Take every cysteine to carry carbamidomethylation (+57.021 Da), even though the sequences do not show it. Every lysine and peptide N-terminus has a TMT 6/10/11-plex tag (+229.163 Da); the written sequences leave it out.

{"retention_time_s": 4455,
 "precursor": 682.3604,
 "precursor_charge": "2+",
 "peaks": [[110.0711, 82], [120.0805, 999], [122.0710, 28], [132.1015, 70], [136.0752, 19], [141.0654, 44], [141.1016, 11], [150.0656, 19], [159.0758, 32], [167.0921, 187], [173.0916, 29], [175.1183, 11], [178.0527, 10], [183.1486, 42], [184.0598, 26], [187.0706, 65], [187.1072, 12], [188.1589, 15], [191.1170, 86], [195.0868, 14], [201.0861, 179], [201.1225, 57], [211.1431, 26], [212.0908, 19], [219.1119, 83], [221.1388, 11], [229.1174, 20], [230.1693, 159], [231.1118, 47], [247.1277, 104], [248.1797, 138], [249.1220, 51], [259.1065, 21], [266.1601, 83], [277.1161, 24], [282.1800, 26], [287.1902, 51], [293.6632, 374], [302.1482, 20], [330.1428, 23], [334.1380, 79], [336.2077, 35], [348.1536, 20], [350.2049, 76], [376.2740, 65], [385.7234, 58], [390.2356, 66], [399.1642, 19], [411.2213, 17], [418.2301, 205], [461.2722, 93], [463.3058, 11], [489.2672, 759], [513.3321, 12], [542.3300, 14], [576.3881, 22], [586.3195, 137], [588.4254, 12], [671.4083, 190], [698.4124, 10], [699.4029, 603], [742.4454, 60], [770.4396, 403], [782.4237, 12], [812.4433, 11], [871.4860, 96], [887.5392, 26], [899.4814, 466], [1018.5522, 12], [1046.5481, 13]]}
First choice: GMAPIAEFADL (confidence 99%)
Elemental formula: C59[13C]4H99N12[15N]O18S; Calculated mass: 1362.7056 Da; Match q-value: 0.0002
Explained peaks: 120.0805: imm. F | 489.2672: b3 | 699.4029: b5 | 899.4814: b7 | 770.4396: b6 | 418.2301: b2 | 671.4083: a5 | 201.0861: int(AE) | 230.1693: tag ion | 586.3195: b4 | 247.1277: y2 | 871.4860: a7 | 461.2722: a3 | 191.1170: int(FA-CO) | 219.1119: int(FA) | 334.1380: int(FAD) | 132.1015: y1 | 390.2356: a2 | 187.0706: int(AD) | 742.4454: a6 | 287.1902: b1 | 249.1220: int(EF-CO) | 183.1486: int(PI-CO) | 159.0758: int(AD-CO) | 173.0916: int(AE-CO) | 282.1800: int(API) | 211.1431: int(PI) | 277.1161: int(EF) | 330.1428: int(AEF-H2O) | 259.1065: int(EF-H2O) | 229.1174: y2-H2O | 348.1536: int(AEF) | 411.2213: int(PIAE) | 1046.5481: b8 | 1018.5522: a8

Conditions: The protease here was trypsin.